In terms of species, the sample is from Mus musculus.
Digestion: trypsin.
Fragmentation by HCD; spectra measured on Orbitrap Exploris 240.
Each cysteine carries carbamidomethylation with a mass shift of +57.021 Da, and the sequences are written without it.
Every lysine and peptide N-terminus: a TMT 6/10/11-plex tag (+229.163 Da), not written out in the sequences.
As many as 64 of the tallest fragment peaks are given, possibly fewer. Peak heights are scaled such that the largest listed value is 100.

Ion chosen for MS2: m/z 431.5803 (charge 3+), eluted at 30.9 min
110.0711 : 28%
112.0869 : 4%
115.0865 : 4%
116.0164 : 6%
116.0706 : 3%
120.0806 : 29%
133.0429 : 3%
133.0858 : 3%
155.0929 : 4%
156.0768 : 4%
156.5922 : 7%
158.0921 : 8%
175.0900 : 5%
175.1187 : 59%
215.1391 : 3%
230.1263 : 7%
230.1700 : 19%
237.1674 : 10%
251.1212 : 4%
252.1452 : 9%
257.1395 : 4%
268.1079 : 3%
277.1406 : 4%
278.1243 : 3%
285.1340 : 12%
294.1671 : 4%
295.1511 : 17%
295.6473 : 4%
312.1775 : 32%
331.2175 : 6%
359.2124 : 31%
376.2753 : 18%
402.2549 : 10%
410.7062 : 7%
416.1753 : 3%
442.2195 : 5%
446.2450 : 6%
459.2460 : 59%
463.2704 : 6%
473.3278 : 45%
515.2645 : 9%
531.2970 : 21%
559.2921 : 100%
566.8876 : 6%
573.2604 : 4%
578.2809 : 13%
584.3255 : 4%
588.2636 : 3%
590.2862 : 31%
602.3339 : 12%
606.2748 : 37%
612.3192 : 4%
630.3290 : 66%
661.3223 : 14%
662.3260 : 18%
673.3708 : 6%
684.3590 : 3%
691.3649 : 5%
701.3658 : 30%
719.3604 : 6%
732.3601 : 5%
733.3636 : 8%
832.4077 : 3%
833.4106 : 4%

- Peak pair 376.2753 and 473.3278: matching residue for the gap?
  The gap equals 97.0525 and corresponds to proline (P), which has a residue mass of 97.0528.

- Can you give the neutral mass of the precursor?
  M = (m/z − 1.00728) × 3 = 1291.719 Da.

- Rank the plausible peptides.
  ESCLTPK, very strong

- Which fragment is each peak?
  473.3278 (y2); 606.2748 (b3); 359.2124 (b1); 230.1700 (cleaved tag); 376.2753 (y1); 578.2809 (a3); 237.1674 (y2^2); 331.2175 (a1); 446.2450 (b2); 719.3604 (b4); 691.3649 (a4); 133.0429 (imm C(cam)); 588.2636 (b3-H2O)
Probably co-isolated: EAEAAMFHR (3+), giving 175.1187 (y1); 312.1775 (y2); 459.2460 (y3); 559.2921 (b3); 590.2862 (y4); 630.3290 (b4); 661.3223 (y5); 701.3658 (b5); 732.3601 (y6); 832.4077 (b6)